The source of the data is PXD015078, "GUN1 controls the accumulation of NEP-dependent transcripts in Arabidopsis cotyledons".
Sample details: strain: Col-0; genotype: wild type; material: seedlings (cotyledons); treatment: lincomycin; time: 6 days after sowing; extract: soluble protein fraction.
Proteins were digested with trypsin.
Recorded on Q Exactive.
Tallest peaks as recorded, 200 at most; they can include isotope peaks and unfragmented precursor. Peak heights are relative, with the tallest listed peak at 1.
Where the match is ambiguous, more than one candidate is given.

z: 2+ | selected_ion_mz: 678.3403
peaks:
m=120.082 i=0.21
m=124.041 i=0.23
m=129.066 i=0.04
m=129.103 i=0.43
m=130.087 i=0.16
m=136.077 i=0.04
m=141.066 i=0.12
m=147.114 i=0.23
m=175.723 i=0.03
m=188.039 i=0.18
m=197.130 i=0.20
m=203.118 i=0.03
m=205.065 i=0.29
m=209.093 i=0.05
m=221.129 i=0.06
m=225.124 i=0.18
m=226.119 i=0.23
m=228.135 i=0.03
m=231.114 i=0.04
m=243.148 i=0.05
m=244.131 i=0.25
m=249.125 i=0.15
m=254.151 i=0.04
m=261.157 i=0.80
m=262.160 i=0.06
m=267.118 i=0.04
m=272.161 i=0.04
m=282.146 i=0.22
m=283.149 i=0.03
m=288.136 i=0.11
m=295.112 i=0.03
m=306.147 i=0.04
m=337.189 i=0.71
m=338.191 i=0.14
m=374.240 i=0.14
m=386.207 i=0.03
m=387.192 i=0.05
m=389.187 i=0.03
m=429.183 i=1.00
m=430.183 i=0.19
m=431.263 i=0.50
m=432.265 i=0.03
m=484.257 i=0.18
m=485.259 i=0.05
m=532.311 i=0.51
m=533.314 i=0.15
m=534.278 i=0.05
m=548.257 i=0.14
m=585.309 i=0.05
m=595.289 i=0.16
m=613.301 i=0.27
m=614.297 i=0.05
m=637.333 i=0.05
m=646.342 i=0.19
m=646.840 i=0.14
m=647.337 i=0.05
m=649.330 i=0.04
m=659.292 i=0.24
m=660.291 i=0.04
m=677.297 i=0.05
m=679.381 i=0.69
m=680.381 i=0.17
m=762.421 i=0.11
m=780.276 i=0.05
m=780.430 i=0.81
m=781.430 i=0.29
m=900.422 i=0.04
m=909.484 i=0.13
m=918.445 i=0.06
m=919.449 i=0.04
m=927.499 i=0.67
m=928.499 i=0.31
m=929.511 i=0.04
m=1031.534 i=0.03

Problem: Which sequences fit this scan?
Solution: [Gln->pyro-Glu]-QIGM[Oxidation]FTFTGLNK [firm]

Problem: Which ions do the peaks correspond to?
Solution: 120.082 -> imm(F), 129.103 -> y1-H2O, 130.087 -> y1-NH3, 147.114 -> y1, 197.130 -> a2, 205.065 -> internal GM[Oxidation], 221.129 -> internal FT-CO, 225.124 -> b2, 228.135 -> internal LN, 231.114 -> internal FT-H2O, 243.148 -> y2-H2O, 244.131 -> y2-NH3, 249.125 -> internal FT, 254.151 -> a3, 261.157 -> y2, 262.160 -> y2 M+1, 267.118 -> internal M[Oxidation]F-CO, 272.161 -> internal TGL, 282.146 -> b3, 283.149 -> b3 M+1, 288.136 -> internal FTG-H2O, 295.112 -> internal M[Oxidation]F, 306.147 -> internal FTG, 374.240 -> y3, 386.207 -> internal TGLN, 429.183 -> b4, 430.183 -> b4 M+1, 431.263 -> y4, 432.265 -> y4 M+1, 532.311 -> y5, 533.314 -> y5 M+1, 613.301 -> b6-CH4SO, 646.342 -> precursor-CH4SO²⁺, 646.840 -> precursor-CH4SO²⁺ M+1, 647.337 -> precursor-CH4SO²⁺ M+2, 659.292 -> b6-H2O, 660.291 -> b6-H2O M+1, 762.421 -> y7-H2O, 780.430 -> y7, 781.430 -> y7 M+1, 909.484 -> y8-H2O, 918.445 -> b9-CH4SO, 919.449 -> b9-CH4SO M+1, 927.499 -> y8, 928.499 -> y8 M+1